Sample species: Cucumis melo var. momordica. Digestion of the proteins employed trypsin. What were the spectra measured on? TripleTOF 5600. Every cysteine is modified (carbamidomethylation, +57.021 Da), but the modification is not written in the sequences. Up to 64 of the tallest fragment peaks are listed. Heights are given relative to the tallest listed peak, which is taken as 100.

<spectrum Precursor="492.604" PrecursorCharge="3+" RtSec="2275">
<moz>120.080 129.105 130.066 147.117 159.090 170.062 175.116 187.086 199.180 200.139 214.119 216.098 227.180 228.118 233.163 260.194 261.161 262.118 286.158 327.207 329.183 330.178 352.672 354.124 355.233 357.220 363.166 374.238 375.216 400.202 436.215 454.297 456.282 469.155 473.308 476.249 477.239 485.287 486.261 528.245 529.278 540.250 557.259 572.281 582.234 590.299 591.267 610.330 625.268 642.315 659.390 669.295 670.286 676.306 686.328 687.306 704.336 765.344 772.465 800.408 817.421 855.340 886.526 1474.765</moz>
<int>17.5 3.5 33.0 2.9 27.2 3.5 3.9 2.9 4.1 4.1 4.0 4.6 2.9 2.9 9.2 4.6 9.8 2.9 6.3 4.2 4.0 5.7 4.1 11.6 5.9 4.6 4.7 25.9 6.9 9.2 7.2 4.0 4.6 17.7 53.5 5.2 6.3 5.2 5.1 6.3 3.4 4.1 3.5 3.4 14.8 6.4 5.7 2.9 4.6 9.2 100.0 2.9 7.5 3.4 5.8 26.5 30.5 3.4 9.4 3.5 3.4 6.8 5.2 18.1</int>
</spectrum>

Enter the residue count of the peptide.
The peptide is 12 residues long.

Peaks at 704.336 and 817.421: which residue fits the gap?
The separation is 113.085, consistent with leucine or isoleucine (L/I) at residue mass 113.084.

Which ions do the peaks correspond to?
{"260.19": "y2 +LK", "374.24": "y3 +N", "473.31": "y4 +V", "659.39": "y5 +W", "772.47": "y6 +L", "886.53": "y7 +N", "261.16": "b2 +IF", "476.25": "b4 +NT", "590.30": "b5 +N", "704.34": "b6 +N", "817.42": "b7 +L", "357.22": "y3-NH3", "456.28": "y4-NH3", "572.28": "b5-H2O", "686.33": "b6-H2O", "687.31": "b6-NH3", "800.41": "b7-NH3", "233.16": "a2", "214.12": "int VN", "216.10": "int NT", "262.12": "int FN", "363.17": "int FNT", "120.08": "imm F", "159.09": "imm W"}

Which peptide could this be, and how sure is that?
IFNTNNLWVNLK - confident

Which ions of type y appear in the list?
y2, y3, y4, y5, y6 and y7.